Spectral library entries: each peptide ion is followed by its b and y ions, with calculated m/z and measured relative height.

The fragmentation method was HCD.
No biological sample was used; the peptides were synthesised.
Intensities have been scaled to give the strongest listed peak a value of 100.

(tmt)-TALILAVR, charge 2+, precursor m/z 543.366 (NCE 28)
{175.119, 100}(y1) {274.187, 6}(y2) {331.218, 24}(b1) {345.224, 6}(y3) {402.255, 14}(b2) {458.309, 9}(y4) {515.339, 32}(b3) {571.393, 12}(y5)
{628.423, 42}(b4) {741.507, 42}(b5) {755.514, 23}(y7) {812.544, 73}(b6) {911.613, 37}(b7)

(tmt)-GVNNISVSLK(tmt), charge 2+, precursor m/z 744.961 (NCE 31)
{287.192, 19}(b1) {376.276, 67}(y1) {386.260, 42}(b2) {489.360, 30}(y2) {500.303, 25}(b3) {576.392, 76}(y3) {614.346, 49}(b4) {675.460, 25}(y4)
{727.430, 79}(b5) {762.492, 100}(y5) {814.462, 39}(b6) {875.576, 22}(y6) {913.530, 41}(b7) {989.619, 16}(y7) {1000.562, 28}(b8) {1103.662, 34}(y8)
{1113.646, 23}(b9) {1202.731, 8}(y9)

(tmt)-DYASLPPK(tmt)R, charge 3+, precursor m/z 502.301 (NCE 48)
{175.119, 91}(y1) {315.218, 7}(y3(2+)) {345.197, 100}(b1) {363.745, 24}(y4(2+)) {420.287, 3}(y5(2+)) {463.803, 3}(y6(2+)) {499.321, 3}(y7(2+)) {508.260, 56}(b2)
{532.377, 1}(y2) {579.298, 59}(b3) {580.853, 7}(y8(2+)) {629.430, 8}(y3) {665.892, 1}(b8(2+)) {666.330, 60}(b4) {726.482, 19}(y4) {779.414, 9}(b5)
{839.566, 2}(y5) {926.598, 3}(y6) {997.636, 3}(y7)

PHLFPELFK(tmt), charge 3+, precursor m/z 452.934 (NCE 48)
{235.119, 100}(b2) {348.203, 21}(b3) {376.276, 48}(y1) {495.271, 8}(b4) {523.344, 27}(y2) {636.428, 3}(y3)

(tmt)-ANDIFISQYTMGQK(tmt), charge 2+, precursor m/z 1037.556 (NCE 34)
{301.207, 18}(b1) {376.276, 27}(y1) {415.250, 9}(b2) {504.334, 7}(y2) {530.277, 100}(b3) {561.356, 38}(y3) {643.361, 39}(b4) {692.396, 24}(y4)
{790.430, 55}(b5) {793.444, 26}(y5) {903.514, 44}(b6) {956.507, 19}(y6) {990.546, 9}(b7) {1084.566, 10}(y7) {1118.604, 11}(b8) {1171.598, 43}(y8)
{1281.668, 11}(b9) {1284.682, 16}(y9) {1382.715, 6}(b10) {1431.750, 21}(y10) {1544.834, 19}(y11)

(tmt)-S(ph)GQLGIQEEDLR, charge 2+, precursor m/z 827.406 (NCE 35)
{175.119, 21}(y1) {288.203, 100}(y2) {397.169, 6}(b1) {403.230, 5}(y3) {532.273, 6}(y4) {582.249, 5}(b3) {661.315, 2}(y5) {695.333, 3}(b4)
{752.354, 4}(b5) {789.374, 3}(y6) {865.438, 2}(b6) {902.458, 2}(y7) {959.479, 10}(y8) {1072.563, 5}(y9) {1257.643, 5}(y11) {1366.609, 1}(b10)

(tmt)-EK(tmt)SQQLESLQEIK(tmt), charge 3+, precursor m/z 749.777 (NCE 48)
{358.739, 11}(b2(2+)) {359.213, 39}(b1) {376.276, 98}(y1) {402.255, 18}(b3(2+)) {466.284, 69}(b4(2+)) {489.360, 47}(y2) {530.314, 100}(b5(2+)) {586.856, 26}(b6(2+))
{618.402, 27}(y3) {651.377, 27}(b7(2+)) {694.893, 14}(b8(2+)) {716.471, 10}(b2) {746.461, 13}(y4) {803.503, 7}(b3) {859.545, 3}(y5) {931.561, 11}(b4)
{946.577, 4}(y6) {1059.620, 9}(b5)